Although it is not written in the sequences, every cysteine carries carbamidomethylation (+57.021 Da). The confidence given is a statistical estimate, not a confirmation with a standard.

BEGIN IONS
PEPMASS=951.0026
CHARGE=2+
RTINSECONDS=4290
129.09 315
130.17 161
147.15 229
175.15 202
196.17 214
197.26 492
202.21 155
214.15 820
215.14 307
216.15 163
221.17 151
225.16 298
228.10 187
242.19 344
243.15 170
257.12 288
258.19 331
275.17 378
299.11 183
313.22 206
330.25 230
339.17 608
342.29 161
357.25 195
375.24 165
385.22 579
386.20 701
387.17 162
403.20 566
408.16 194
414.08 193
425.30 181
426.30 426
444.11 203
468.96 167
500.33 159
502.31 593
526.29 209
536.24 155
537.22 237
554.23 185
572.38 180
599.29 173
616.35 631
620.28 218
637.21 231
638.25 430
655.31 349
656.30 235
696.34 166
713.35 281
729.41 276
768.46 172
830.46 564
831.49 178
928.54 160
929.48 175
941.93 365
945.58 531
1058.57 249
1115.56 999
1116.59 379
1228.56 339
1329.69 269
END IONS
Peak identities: y1 +K at 147.15; y2 +Q at 275.17; y3 +Q at 403.20; y4 +V at 502.31; y5 +N at 616.35; y6 +L at 729.41; y7 +T at 830.46; y8 +D at 945.58; y9 +L at 1058.57; y10 +G at 1115.56; y11 +L at 1228.56; y12 +T at 1329.69; b2 +Q(deam)I at 243.15; b3 +N at 357.25; b4 +S at 444.11; b5 +Q at 572.38; y1-H2O at 129.09; y2-H2O at 257.12; y3-H2O at 385.22; y3-NH3 at 386.20; y5-NH3 at 599.29; b2-H2O at 225.16; b3-H2O at 339.17; b5-H2O at 554.23; b6-H2O at 655.31; b7-H2O at 768.46; a9 or y8-NH3 at 928.54; precursor-H2O^2 at 941.93; y3-NH3 13C at 387.17; y7 13C at 831.49; y10 13C at 1116.59
Hits:
1. Q(deam)INSQTLGLDTLNVQQK | very likely
2. QINSQ(deam)TLGLDTLNVQQK | long shot
3. QIN(deam)SQTLGLDTLNVQQK | long shot
Localization is not certain.
Theoretical neutral mass: 1899.9902 Da
Precursor error: +0.3 ppm
Observed mass: 1899.991 Da
Order not fixed by the main ion series: Q1-I2

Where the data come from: The sample was sourced from Salmonella phage SPN3US. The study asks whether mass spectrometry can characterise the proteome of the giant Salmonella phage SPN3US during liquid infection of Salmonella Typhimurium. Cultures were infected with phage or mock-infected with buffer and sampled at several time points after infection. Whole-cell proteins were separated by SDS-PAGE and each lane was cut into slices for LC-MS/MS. Sample conditions: material: cells; medium: M9CA medium with glucose. The peptides result from digestion with trypsin. Instrument = Orbitrap Fusion Lumos. Low-resolution MS/MS; allow 0.5 m/z on fragment masses.